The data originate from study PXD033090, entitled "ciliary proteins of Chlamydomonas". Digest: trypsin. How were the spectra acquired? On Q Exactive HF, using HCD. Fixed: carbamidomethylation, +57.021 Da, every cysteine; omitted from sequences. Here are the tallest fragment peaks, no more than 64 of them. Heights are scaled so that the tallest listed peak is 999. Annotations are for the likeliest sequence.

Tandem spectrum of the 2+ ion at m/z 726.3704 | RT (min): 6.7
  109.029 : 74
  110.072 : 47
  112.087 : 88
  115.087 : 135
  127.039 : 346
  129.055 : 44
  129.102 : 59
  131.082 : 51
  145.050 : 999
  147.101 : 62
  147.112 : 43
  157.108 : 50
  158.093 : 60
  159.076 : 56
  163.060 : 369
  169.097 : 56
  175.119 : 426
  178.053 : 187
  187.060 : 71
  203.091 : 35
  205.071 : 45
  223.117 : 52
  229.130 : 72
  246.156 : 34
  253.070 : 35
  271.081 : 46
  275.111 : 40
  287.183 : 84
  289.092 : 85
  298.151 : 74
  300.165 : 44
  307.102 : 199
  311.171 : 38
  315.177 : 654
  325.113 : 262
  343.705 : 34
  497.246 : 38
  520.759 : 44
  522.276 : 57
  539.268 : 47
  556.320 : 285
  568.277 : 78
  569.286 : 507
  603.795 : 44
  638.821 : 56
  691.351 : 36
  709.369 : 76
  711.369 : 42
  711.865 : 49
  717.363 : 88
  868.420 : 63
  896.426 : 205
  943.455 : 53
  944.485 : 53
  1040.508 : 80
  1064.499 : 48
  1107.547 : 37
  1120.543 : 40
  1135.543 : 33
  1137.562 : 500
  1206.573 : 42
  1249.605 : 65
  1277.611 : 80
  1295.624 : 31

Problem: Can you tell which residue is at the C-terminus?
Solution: The residue is arginine (R).

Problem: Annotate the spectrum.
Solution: y1 (175.119); y2 (246.156); y6 (556.320); y10 (943.455); y11 (1040.508); y11 2+ (520.759); y12 (1137.562); y12 2+ (569.286); b2 (159.076); b3 (315.177); b9 (896.426); b10 2+ (497.246); b11 (1064.499); b12 (1135.543); b12 2+ (568.277); b13 (1206.573); b13 2+ (603.795); b14 (1277.611); y1-H2O (157.108); y1-NH3 (158.093); y2-NH3 (229.130); y3-NH3 (300.165); y9-H2O (868.420); y12-NH3 (1120.543); y13-NH3 2+ (638.821); b3-NH3 (298.151); a2 (131.082); a3 (287.183); a12 (1107.547); parent-H2O 2+ (717.363); internal PA (169.097); internal PAAA (311.171); imm(R-NH3) (112.087)

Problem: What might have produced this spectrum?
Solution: SARPPGSNEPAAAAR (confident, 99%)

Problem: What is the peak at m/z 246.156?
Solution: At m/z 246.156: y2, corresponding to the last 2 residues (AR), charge 1+.

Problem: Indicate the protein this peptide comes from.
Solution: PAS domain-containing protein (CHLRE_08g362100v5, A0A2K3DGM5), residues 1889 to 1903.

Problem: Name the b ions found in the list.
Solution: b2, b3, b9, b10, b11, b12, b13 and b14.

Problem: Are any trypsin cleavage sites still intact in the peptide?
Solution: None present.